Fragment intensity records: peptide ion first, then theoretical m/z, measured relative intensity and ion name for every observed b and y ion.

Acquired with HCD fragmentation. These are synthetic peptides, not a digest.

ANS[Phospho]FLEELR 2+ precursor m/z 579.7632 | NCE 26
BEGIN PEAKS
- 175.119/21 "y1"
- 186.087/43 "b2"
- 288.203/30 "y2"
- 330.190/9 "y5 2+"
- 353.086/13 "b3"
- 417.246/39 "y3"
- 500.154/3 "b4"
- 544.245/14 "y8 2+"
- 546.288/100 "y4"
- 613.238/4 "b5"
- 659.372/83 "y5"
- 806.441/43 "y6"
- 973.439/48 "y7"
END PEAKS

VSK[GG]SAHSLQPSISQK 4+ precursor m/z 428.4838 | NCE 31
BEGIN PEAKS
- 147.113/23 "y1"
- 181.605/2 "y3 2+"
- 187.108/19 "b2"
- 271.140/5 "b7 3+"
- 275.171/12 "y2"
- 330.190/50 "y6 2+"
- 362.203/100 "y3"
- 362.690/9 "b6 2+"
- 399.219/6 "y11 3+"
- 406.206/15 "b7 2+"
- 429.246/5 "b3"
- 462.749/26 "b8 2+"
- 475.287/78 "y4"
- 526.778/41 "b9 2+"
- 562.320/44 "y5"
- 587.315/3 "b5"
- 659.372/47 "y6"
- 724.374/6 "b6"
- 811.406/6 "b7"
- 924.490/12 "b8"
- 1052.548/5 "b9"
END PEAKS

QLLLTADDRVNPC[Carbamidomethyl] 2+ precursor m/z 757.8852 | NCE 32
BEGIN PEAKS
- 179.048/23 "y1"
- 242.150/57 "b2"
- 276.101/100 "y2"
- 355.234/68 "b3"
- 390.144/9 "y3"
- 645.314/18 "y5"
- 760.341/36 "y6"
- 875.368/25 "y7"
- 946.405/57 "y8"
- 1047.452/93 "y9"
- 1160.536/60 "y10"
- 1239.669/17 "b11"
- 1273.620/48 "y11"
END PEAKS

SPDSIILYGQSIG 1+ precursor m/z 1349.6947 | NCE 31
BEGIN PEAKS
- 185.092/5 "b2"
- 300.119/36 "b3"
- 387.151/36 "b4"
- 500.235/81 "b5"
- 613.319/100 "b6"
- 726.403/47 "b7"
- 737.383/10 "y7"
- 889.467/17 "b8"
END PEAKS

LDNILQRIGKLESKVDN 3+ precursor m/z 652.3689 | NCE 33
BEGIN PEAKS
- 133.061/15 "y1"
- 229.118/38 "b2"
- 248.088/14 "y2"
- 343.161/65 "b3"
- 347.156/3 "y3"
- 427.248/4 "b7 2+"
- 456.245/16 "b4"
- 466.756/3 "y8 2+"
- 475.251/5 "y4"
- 495.267/2 "y9 2+"
- 512.301/2 "b9 2+"
- 562.283/15 "y5"
- 569.329/4 "b5"
- 629.859/9 "y11 2+"
- 632.890/8 "b11 2+"
- 691.326/15 "y6"
- 693.889/33 "y12 2+"
- 750.431/100 "y13 2+"
- 804.410/15 "y7"
- 804.975/9 "b14 2+"
- 806.973/22 "y14 2+"
- 853.489/6 "b7"
- 854.509/12 "b15 2+"
- 863.994/36 "y15 2+"
- 912.023/3 "b16 2+"
- 921.508/42 "y16 2+"
- 932.505/4 "y8"
- 966.573/4 "b8"
- 989.526/6 "y9"
- 1023.595/5 "b9"
- 1102.610/2 "y10"
- 1151.690/3 "b10"
END PEAKS

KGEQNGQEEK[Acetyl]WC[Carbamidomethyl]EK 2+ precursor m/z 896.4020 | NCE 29
BEGIN PEAKS
- 147.113/33 "y1"
- 276.155/36 "y2"
- 315.166/16 "b3"
- 436.186/100 "y3"
- 443.225/9 "b4"
- 557.268/6 "b5"
- 585.773/5 "b10 2+"
- 614.289/8 "b6"
- 622.265/77 "y4"
- 678.813/5 "b11 2+"
- 758.828/8 "b12 2+"
- 792.371/38 "y5"
- 823.349/8 "b13 2+"
- 832.354/8 "y13 2+"
- 871.390/22 "b8"
- 921.413/31 "y6"
- 1000.433/25 "b9"
- 1050.456/31 "y7"
- 1170.539/65 "b10"
- 1178.515/7 "y8"
- 1235.536/43 "y9"
- 1349.579/29 "y10"
- 1356.618/38 "b11"
- 1516.649/16 "b12"
- 1645.691/9 "b13"
- 1663.702/21 "y13"
END PEAKS

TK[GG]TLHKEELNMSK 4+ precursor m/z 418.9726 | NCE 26
BEGIN PEAKS
- 147.113/20 "y1"
- 172.600/5 "b2 2+"
- 183.096/9 "y3 2+"
- 234.145/62 "y2"
- 240.118/3 "y4 2+"
- 344.193/12 "b2"
- 365.185/84 "y3"
- 372.522/7 "y9 3+"
- 398.887/9 "b9 3+"
- 410.217/18 "y10 3+"
- 436.902/4 "b10 3+"
- 443.899/27 "y11 3+"
- 445.241/12 "b3"
- 479.228/67 "y4"
- 489.750/28 "y8 2+"
- 524.612/12 "y12 3+"
- 541.285/21 "b8 2+"
- 558.279/86 "y9 2+"
- 592.312/14 "y5"
- 597.828/30 "b9 2+"
- 614.821/20 "y10 2+"
- 654.849/19 "b10 2+"
- 665.345/100 "y11 2+"
- 720.369/5 "b11 2+"
- 721.355/9 "y6"
- 850.398/16 "y7"
- 978.492/8 "y8"
END PEAKS

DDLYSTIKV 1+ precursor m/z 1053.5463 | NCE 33
BEGIN PEAKS
- 231.061/13 "b2"
- 246.181/35 "y2"
- 344.145/100 "b3"
- 359.265/7 "y3"
- 460.313/8 "y4"
- 507.209/45 "b4"
- 547.345/12 "y5"
- 594.241/8 "b5"
- 695.288/7 "b6"
- 710.408/6 "y6"
- 823.492/5 "y7"
END PEAKS

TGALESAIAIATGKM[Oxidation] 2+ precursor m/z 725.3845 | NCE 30
BEGIN PEAKS
- 159.076/32 "b2"
- 166.053/13 "y1"
- 230.114/100 "b3"
- 294.148/14 "y2"
- 343.198/29 "b4"
- 351.170/33 "y3"
- 452.217/43 "y4"
- 472.240/20 "b5"
- 523.254/66 "y5"
- 559.272/4 "b6"
- 630.309/15 "b7"
- 636.339/29 "y6"
- 707.376/54 "y7"
- 743.393/9 "b8"
- 814.430/13 "b9"
- 820.460/32 "y8"
- 891.497/21 "y9"
- 927.515/3 "b10"
- 978.529/46 "y10"
- 998.552/3 "b11"
- 1107.571/36 "y11"
- 1156.621/5 "b13"
- 1220.656/10 "y12"
END PEAKS

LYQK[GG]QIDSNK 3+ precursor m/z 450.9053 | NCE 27
BEGIN PEAKS
- 147.113/12 "y1"
- 261.156/12 "y2"
- 277.155/36 "b2"
- 288.653/5 "y5 2+"
- 324.179/13 "b4 2+"
- 348.188/45 "y3"
- 352.682/2 "y6 2+"
- 388.208/8 "b5 2+"
- 405.213/15 "b3"
- 444.751/1 "b6 2+"
- 463.215/100 "y4"
- 473.751/17 "y7 2+"
- 537.781/15 "y8 2+"
- 576.299/55 "y5"
- 602.801/1 "b9 2+"
- 619.312/29 "y9 2+"
- 647.351/7 "b4"
- 704.357/14 "y6"
- 775.410/12 "b5"
- 946.495/7 "y7"
END PEAKS

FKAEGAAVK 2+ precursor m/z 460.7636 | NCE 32
BEGIN PEAKS
- 147.113/27 "y1"
- 246.181/19 "y2"
- 276.171/18 "b2"
- 317.218/12 "y3"
- 347.208/6 "b3"
- 387.229/31 "y8 2+"
- 388.255/2 "y4"
- 445.277/17 "y5"
- 476.250/2 "b4"
- 574.320/17 "y6"
- 604.309/4 "b6"
- 645.357/100 "y7"
- 675.346/10 "b7"
- 773.452/7 "y8"
- 774.414/5 "b8"
END PEAKS